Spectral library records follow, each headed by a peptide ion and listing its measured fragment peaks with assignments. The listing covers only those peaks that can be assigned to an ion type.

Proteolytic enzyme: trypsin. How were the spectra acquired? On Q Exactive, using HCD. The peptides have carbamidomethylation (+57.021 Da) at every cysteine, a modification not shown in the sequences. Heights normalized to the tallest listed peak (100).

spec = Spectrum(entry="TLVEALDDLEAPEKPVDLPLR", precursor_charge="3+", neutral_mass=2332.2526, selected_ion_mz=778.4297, peak_list=[(169.097,4,"internal AP"),(175.119,12,"y1"),(183.149,7,"internal LP-CO"),(185.128,4,"internal AL"),(185.165,9,"internal LV-CO"),(187.144,100,"a2"),(197.128,6,"b2-H2O"),(199.108,5,"internal PE-CO"),(201.123,19,"internal VE-CO"),(211.144,5,"internal LP"),(213.160,7,"internal LV"),(215.139,72,"b2"),(227.102,8,"internal PE"),(229.118,22,"internal VE"),(243.134,7,"internal LE"),(300.155,15,"internal VEA"),(314.207,12,"b3"),(344.145,8,"internal LDD"),(355.197,12,"internal PEK"),(385.257,7,"y3"),(415.182,5,"internal ALDD"),(425.239,8,"b4-H2O"),(443.249,5,"b4"),(498.340,44,"y4"),(582.343,9,"y10++"),(617.861,7,"y11++"),(796.443,6,"y14++"),(809.487,29,"y7"),(853.952,11,"y15++"),(910.494,9,"y16++"),(910.996,15,"y16++ isotope"),(937.583,5,"y8"),(946.010,12,"y17++"),(946.513,19,"y17++ isotope"),(1010.534,15,"y18++"),(1060.068,13,"y19++"),(1163.679,43,"y10"),(1234.715,15,"y11"),(1363.755,9,"y12")])
Match probability: 99%

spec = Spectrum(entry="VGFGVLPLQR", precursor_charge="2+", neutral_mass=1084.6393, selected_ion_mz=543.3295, peak_list=[(84.045,6,"imm Q-NH3"),(86.097,82,"imm L/I"),(101.071,7,"imm Q"),(120.081,100,"imm F"),(129.102,18,"a2"),(157.097,12,"b2"),(158.093,4,"y1-NH3"),(175.119,16,"y1"),(177.102,9,"internal GF-CO"),(183.149,4,"internal LP-CO"),(205.097,13,"internal GF"),(211.144,7,"internal LP"),(262.118,8,"internal GFG"),(286.151,4,"b3-H2O"),(303.178,3,"y2"),(304.166,13,"b3"),(333.192,11,"a4"),(339.203,3,"internal PLQ"),(361.187,13,"b4"),(496.288,7,"y4-NH3"),(513.315,62,"y4"),(626.398,45,"y5"),(725.467,12,"y6"),(782.488,42,"y7"),(929.557,7,"y8"),(986.579,15,"y9")])
Match probability: 99%